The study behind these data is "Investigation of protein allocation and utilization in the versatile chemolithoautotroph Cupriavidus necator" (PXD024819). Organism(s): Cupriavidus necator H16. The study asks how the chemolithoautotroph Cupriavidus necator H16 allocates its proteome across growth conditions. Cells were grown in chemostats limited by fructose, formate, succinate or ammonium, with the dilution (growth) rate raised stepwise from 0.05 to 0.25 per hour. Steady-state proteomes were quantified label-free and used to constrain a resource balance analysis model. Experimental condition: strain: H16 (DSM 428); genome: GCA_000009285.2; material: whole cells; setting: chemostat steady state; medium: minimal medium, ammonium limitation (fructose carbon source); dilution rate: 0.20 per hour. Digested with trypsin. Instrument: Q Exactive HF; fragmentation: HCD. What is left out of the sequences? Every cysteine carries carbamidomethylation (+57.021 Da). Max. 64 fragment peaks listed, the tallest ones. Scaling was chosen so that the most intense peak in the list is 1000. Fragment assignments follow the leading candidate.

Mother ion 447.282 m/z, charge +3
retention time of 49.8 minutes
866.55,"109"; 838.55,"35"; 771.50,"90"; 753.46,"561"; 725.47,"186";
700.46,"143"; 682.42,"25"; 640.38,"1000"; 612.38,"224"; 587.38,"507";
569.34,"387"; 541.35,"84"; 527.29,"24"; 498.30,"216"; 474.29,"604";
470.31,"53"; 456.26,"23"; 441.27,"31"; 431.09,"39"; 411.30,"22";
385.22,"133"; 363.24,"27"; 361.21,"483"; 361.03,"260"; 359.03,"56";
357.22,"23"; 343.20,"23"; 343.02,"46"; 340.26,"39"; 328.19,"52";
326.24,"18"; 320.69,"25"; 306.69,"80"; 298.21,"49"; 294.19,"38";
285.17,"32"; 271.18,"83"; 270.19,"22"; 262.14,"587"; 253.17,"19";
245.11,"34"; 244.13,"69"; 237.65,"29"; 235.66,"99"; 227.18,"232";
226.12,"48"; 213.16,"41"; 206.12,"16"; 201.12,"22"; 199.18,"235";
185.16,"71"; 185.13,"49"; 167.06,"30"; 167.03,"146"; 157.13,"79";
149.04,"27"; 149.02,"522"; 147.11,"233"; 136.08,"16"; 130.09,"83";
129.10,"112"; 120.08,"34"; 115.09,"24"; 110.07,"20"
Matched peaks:
147.11: y1 +K
262.14: y2 +D
361.21: y3 +V
474.29: y4 +L
237.65: y4 2+
587.38: y5 +L
294.19: y5 2+
700.46: y6 +L
771.50: y7 +A
270.19: b2 +IR
385.22: b3 +D
498.30: b4 +I
569.34: b5 +A
285.17: b5 2+
640.38: b6 +A
320.69: b6 2+
753.46: b7 +L
866.55: b8 +L
129.10: y1-H2O
130.09: y1-NH3
244.13: y2-H2O
245.11: y2-NH3
343.20: y3-H2O
253.17: b2-NH3
357.22: a3
470.31: a4
541.35: a5
612.38: a6
725.47: a7
838.55: a8
157.13: internal-IA-CO
185.13: internal-IA
185.16: internal-LV-CO
199.18: internal-LL-CO
213.16: internal-LV
227.18: internal-LL
298.21: internal-ALL
326.24: internal-LLV
328.19: internal-LVD
340.26: internal-LLL
411.30: internal-ALLL
441.27: internal-LLVD
456.26: internal-RDIA
Hits:
* IRDIAALLLVDK [almost certain]
Modifications: none | Monoisotopic mass: 1338.8235 Da | Cleavages seen: 10 of 11 | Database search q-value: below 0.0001 | Measured neutral mass: 1338.824 Da